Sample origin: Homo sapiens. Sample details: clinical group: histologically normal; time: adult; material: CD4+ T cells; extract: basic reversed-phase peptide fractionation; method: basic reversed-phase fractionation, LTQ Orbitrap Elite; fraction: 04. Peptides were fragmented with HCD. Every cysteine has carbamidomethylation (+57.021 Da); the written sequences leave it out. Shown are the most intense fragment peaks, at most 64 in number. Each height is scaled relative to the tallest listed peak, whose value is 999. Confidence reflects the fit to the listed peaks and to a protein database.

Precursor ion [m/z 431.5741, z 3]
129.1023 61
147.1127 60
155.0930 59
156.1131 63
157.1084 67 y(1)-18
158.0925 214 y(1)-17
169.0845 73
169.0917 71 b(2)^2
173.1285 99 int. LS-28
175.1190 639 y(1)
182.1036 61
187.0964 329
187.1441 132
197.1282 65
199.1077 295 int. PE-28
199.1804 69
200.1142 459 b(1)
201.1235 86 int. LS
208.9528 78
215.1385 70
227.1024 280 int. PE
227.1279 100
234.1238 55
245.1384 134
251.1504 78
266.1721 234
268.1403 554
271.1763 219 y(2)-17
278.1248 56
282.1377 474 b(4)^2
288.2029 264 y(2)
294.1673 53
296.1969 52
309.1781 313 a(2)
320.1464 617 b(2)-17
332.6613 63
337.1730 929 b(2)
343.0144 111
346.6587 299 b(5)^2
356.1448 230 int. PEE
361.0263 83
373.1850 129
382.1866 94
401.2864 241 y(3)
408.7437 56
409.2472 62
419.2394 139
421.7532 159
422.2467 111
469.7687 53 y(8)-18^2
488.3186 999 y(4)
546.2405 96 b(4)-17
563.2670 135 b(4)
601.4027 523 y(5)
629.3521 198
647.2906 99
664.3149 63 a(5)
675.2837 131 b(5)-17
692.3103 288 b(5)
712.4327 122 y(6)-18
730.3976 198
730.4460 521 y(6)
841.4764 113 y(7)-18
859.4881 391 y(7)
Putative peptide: [+43.0058]-RHPEELSLLR
Estimated confidence: almost certain
Runners-up: none found
Mods: carbamylation on the N-terminus | Elemental formula: C55H93N19O17 | Calculated mass: 1291.6997 Da | From protein: Fermitin family homolog 3 (FERMT3, Q86UX7) | Location: 134-143 | Organism: Homo sapiens | Observed mass: 1291.700 Da | Stretches of unproven order: none